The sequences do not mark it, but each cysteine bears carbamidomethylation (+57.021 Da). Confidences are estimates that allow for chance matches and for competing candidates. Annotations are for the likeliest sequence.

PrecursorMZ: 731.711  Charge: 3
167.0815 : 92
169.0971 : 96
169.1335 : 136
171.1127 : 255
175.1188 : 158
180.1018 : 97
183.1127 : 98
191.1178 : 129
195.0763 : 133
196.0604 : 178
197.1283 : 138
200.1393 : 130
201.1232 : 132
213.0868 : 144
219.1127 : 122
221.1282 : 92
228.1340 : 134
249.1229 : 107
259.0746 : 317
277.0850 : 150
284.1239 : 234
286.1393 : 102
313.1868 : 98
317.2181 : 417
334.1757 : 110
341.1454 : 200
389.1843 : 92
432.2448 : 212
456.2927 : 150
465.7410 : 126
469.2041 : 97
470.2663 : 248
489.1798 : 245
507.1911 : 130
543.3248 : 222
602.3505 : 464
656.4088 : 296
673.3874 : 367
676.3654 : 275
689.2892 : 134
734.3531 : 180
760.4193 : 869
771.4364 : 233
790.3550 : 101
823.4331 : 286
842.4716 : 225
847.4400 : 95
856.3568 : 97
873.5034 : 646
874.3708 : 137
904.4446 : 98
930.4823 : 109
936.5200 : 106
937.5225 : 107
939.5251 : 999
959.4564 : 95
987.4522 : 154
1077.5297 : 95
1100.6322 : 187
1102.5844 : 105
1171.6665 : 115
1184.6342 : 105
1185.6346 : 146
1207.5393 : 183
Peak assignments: 317.2181 is y3 +GIK | 432.2448 is y4 +D | 602.3505 is y6 +GI | 673.3874 is y7 +A | 760.4193 is y8 +S | 873.5034 is y9 +L | 1100.6322 is y12 +GGI | 1171.6665 is y13 +A | 930.4823 is y21^2+ | 171.1127 is b2 +GL | 334.1757 is b3 +Y | 1207.5393 is b14 | 228.1340 is internal GGI | 286.1393 is internal GID | 341.1454 is internal PGGE | 469.2041 is internal PGGEGA
Assignment: GLYPGGEGAGYAGGILSAGIDGIK, 90%
Modifications: none | Bonds covered: 11 of 23 | Organism: Aliivibrio salmonicida | Measured neutral mass: 2192.111 Da | Stretches of unproven order: G1-L2, P4-Y11, G19-I20, G22-K24

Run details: The sample material stems from Aliivibrio salmonicida LFI1238. The proteins were cleaved with trypsin. Acquisition: HCD on Q Exactive.